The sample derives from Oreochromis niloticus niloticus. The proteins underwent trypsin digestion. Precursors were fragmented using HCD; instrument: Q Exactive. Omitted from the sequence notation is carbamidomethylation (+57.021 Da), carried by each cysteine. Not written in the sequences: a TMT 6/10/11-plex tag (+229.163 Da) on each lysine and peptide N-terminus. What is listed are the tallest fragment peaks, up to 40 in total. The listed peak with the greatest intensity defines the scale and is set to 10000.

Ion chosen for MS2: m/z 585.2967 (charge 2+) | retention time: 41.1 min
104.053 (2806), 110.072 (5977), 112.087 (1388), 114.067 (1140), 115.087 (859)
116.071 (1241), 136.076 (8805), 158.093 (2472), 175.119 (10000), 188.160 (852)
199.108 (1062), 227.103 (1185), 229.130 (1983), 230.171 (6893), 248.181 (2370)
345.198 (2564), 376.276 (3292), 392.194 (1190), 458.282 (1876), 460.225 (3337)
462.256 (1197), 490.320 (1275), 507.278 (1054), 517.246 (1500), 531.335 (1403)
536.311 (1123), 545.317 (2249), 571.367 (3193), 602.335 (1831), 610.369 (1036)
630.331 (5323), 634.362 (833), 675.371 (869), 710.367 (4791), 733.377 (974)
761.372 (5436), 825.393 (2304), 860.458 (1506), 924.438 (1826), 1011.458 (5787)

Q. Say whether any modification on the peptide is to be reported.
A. Negative.

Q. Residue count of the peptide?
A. Length: 8 residues.

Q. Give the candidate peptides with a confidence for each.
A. DDGLMYAR (near certain)

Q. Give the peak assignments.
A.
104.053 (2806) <immonium M>, 110.072 (5977) <?>, 112.087 (1388) <immonium R-NH3>, 114.067 (1140) <?>, 115.087 (859) <?>
116.071 (1241) <?>, 136.076 (8805) <immonium Y>, 158.093 (2472) <y1-NH3>, 175.119 (10000) <y1>, 188.160 (852) <?>
199.108 (1062) <?>, 227.103 (1185) <?>, 229.130 (1983) <y2-NH3>, 230.171 (6893) <intact tag>, 248.181 (2370) <?>
345.198 (2564) <b1>, 376.276 (3292) <?>, 392.194 (1190) <y3-NH3>, 458.282 (1876) <?>, 460.225 (3337) <b2>
462.256 (1197) <?>, 490.320 (1275) <?>, 507.278 (1054) <?>, 517.246 (1500) <b3>, 531.335 (1403) <?>
536.311 (1123) <?>, 545.317 (2249) <?>, 571.367 (3193) <?>, 602.335 (1831) <a4>, 610.369 (1036) <?>
630.331 (5323) <b4>, 634.362 (833) <?>, 675.371 (869) <?>, 710.367 (4791) <y6>, 733.377 (974) <a5>
761.372 (5436) <b5>, 825.393 (2304) <y7>, 860.458 (1506) <?>, 924.438 (1826) <b6>, 1011.458 (5787) <?>

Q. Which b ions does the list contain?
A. b1, b2, b3, b4, b5 and b6.